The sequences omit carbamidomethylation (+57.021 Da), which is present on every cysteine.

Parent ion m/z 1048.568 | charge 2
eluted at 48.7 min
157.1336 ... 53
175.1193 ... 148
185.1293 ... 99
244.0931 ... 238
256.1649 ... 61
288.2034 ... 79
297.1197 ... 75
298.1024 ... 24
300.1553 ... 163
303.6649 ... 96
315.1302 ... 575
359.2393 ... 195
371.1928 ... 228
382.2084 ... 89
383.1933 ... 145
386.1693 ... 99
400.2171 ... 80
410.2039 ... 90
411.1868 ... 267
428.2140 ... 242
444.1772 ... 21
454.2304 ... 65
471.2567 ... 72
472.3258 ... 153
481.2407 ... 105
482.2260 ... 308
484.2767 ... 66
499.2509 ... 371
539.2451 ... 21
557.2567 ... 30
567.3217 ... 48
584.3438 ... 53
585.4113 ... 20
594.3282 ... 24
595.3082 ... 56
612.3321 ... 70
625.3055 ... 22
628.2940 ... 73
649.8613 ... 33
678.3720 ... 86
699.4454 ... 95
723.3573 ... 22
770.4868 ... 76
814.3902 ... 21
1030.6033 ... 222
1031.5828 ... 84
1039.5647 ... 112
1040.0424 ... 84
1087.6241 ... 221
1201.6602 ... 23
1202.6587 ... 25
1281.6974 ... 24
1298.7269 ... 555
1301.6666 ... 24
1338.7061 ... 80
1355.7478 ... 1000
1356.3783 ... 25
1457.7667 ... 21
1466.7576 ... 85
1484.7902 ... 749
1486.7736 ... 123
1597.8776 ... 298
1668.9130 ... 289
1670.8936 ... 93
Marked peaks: 1355.7478 is y13; 1484.7902 is y14; 315.1302 is b3; 1298.7269 is y12; 499.2509 is b5; 482.2260 is b5-NH3; 1597.8776 is y15; 1668.9130 is y16; 411.1868 is b4-NH3; 428.2140 is b4; 244.0931 is b2; 371.1928 is int DAIA; 1030.6033 is y9; 1087.6241 is y10; 359.2393 is y3; 300.1553 is int DAI; 472.3258 is y4; 175.1193 is y1; 1039.5647 is precursor-H2O 2+; 481.2407 is b5-H2O; 185.1293 is int AI; 699.4454 is y6; 410.2039 is b4-H2O; 678.3720 is y13 2+; 1466.7576 is y14-H2O; 1040.0424 is precursor-NH3 2+; 1338.7061 is y13-NH3; 400.2171 is a4; 288.2034 is y2; 770.4868 is y7; 297.1197 is b3-H2O; 471.2567 is a5; 612.3321 is b6; 256.1649 is int AIA; 595.3082 is b6-NH3; 584.3438 is a6; 157.1336 is int AI-CO; 649.8613 is y12 2+; 1202.6587 is y11 isotope; 1281.6974 is y12-NH3; 594.3282 is b6-H2O; 298.1024 is b3-NH3; 1201.6602 is y11; 723.3573 is b7-H2O; 585.4113 is y5
Match: QDAIAIEGPNGPYANILAIR (moderate); or QDAIAIEGPNGPYANIIAIR (very low)
The I/L forms fit the peaks equally well.
Observed mass: 2095.121 Da

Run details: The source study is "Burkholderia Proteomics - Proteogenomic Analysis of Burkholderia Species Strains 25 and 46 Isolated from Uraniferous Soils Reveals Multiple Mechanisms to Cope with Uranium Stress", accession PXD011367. The sample was taken from Burkholderia sp. H5.7(2011). Conditions of this sample: strain: SRS-46; genome: SAMN08567954; material: cells; treatment: untreated (no uranium); dose: 0 µM uranium; time: 1 day; medium: 4 M medium with 0.04% yeast extract. The protease used was trypsin. Acquired on Q Exactive.